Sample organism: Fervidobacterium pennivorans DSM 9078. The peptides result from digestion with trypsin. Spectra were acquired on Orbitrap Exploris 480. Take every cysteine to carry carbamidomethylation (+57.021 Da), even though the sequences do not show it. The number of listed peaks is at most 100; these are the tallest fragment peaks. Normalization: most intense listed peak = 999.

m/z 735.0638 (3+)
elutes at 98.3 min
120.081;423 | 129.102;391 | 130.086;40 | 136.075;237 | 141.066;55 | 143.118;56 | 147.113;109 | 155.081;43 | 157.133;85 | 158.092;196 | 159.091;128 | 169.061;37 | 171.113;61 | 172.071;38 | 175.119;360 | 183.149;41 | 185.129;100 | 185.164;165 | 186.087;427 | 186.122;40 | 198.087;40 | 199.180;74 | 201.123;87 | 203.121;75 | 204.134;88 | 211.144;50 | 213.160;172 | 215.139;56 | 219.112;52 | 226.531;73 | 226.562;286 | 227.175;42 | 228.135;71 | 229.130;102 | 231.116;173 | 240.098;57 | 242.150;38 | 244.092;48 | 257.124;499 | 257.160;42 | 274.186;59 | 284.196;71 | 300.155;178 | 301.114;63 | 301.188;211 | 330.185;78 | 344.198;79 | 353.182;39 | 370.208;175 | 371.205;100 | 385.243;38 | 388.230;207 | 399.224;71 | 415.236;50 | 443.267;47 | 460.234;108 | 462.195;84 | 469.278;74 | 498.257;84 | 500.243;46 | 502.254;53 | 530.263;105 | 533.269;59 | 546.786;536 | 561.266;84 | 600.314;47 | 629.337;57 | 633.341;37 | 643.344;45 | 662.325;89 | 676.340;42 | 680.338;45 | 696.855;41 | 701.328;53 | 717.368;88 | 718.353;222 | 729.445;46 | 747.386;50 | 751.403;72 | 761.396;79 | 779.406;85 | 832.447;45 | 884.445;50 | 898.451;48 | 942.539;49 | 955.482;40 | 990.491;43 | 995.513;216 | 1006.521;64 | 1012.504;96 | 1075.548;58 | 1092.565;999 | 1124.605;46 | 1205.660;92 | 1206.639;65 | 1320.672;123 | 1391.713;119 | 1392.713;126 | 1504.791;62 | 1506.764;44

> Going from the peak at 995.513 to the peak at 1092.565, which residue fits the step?
Gap: 97.052 | Match: proline (P) | Residue mass: 97.053

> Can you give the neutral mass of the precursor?
2202.170 Da. Working: subtract the proton mass 1.00728 from the m/z, then multiply by 3.

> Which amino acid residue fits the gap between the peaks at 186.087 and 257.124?
The gap comes to 71.037. The residue that fits is alanine (A), residue mass 71.037.

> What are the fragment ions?
- 120.08: imm F
- 136.08: imm Y
- 155.08: int. PG
- 157.13: int. AL-CO
- 158.09: a(2)
- 169.06: b(2)-NH3
- 175.12: y(1)
- 183.15: int. IP-CO
- 185.13: int. AL
- 185.16: int. LV-CO
- 186.09: b(2)
- 203.12: int. VM-CO
- 211.14: int. IP
- 213.16: int. LV
- 229.13: a(3)
- 231.12: int. VM
- 240.10: b(3)-NH3
- 257.12: b(3)
- 284.20: int. ALV
- 300.16: int. IAD
- 330.19: int. VMV
- 344.20: int. LVM
- 353.18: b(4)-NH3
- 370.21: b(4)
- 399.22: int. VIAD
- 415.24: int. ALVM
- 443.27: int. LVMV
- 460.23: y(4)
- 469.28: b(5)
- 498.26: y(8)++
- 546.79: y(9)++
- 600.31: b(6)
- 633.34: int. PPFYK
- 898.45: y(7)
- 995.51: y(8)
- 1006.52: b(19)-NH3++
- 1092.57: y(9)
- 1320.67: y(11)
- 1391.71: y(12)
- 1392.71: y(12) isotope
- 1504.79: y(13)

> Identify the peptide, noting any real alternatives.
NAALVMVIADIPPFYKPGMR (prob. 0.99)

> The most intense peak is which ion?
The ion y(9) gives the peak at m/z 1092.565; it corresponds to the last 9 residues (PPFYKPGMR), charge 1+.

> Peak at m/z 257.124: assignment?
The peak at m/z 257.124 belongs to b(3), i.e. the first 3 residues (NAA), charge 1+.

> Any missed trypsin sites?
None.